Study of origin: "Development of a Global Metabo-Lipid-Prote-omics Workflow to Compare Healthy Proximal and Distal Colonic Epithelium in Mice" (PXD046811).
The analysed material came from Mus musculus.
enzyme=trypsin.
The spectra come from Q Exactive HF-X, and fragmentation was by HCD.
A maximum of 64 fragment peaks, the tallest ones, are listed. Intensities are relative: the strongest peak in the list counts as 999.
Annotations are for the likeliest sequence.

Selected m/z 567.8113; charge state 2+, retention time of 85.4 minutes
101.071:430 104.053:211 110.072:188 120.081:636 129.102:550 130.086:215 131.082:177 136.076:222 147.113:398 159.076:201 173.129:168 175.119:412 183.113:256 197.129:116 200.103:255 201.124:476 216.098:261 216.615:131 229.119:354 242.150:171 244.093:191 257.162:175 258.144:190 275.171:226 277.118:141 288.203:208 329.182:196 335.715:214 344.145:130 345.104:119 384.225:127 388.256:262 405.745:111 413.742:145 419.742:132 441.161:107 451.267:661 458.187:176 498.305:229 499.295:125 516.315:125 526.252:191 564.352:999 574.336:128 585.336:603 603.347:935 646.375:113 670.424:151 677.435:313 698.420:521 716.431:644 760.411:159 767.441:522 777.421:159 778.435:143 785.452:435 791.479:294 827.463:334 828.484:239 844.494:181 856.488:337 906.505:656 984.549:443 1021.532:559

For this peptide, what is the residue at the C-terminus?
Arginine, R.

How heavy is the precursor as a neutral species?
Subtract 1.00728 from the m/z and multiply the result by 2: 1133.608 Da.

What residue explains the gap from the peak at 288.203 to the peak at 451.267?
gap=163.064; residue=tyrosine (Y); residue mass=163.063

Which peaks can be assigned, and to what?
175.119: y1
288.203: y2
451.267: y3
564.352: y4
677.435: y5
791.479: y6
906.505: y7
1021.532: y8
229.119: b2
344.145: b3
458.187: b4
441.161: b4-17
201.124: a2
345.104: int DDN
136.076: imm. Y

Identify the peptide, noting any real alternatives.
LDDNLLYLR
Confidence in the match: 99%
Looks chimeric with: IRIDSLSAQLSQLQK (3+, m/z 567.33): y1 147.113, y2 275.171, y3 388.256, b4 498.305, y4 516.315, b5 585.336, y5 603.347, b6 698.420, y6 716.431, b7 785.452, y7 844.494, b8 856.488, b9 984.549